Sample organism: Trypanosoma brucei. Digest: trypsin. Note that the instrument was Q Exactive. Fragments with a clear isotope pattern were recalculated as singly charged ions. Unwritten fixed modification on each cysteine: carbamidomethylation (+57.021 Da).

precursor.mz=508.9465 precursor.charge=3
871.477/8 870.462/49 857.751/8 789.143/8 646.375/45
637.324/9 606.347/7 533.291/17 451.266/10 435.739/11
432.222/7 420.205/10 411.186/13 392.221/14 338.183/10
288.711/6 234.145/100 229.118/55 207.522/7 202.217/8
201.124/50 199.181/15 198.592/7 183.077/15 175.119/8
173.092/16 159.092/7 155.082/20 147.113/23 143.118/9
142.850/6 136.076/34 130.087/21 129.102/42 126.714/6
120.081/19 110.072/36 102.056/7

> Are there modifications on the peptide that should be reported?
None.

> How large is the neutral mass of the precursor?
Result 1523.818 Da; calc: (m/z − 1.00728) × 3.

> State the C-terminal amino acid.
Lysine, symbol K.

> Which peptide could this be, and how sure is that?
EAIDLISHLIADSK, 0.99

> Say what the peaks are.
y2	234.15
internal-ID	229.12
internal-IS	201.12
y8	870.46
y6	646.38
y1-H2O	129.10
imm H	110.07
y1	147.11
y1-NH3	130.09
y5	533.29
a2	173.09
b2-H2O	183.08
y7 2+	392.22
b4-H2O	411.19
y8 2+	435.74
internal-ISH	338.18
y4	420.21
internal-LISH	451.27
a1	102.06

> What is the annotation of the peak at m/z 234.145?
The ion at m/z 234.145 is y2, corresponding to the last 2 residues (SK), charge 1+.

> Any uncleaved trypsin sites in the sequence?
Count: 0.

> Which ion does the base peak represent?
m/z 234.145 corresponds to y2, i.e. the last 2 residues (SK), charge 1+.

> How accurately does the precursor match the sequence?
Computed m/z 508.9471, giving -1.2 ppm error.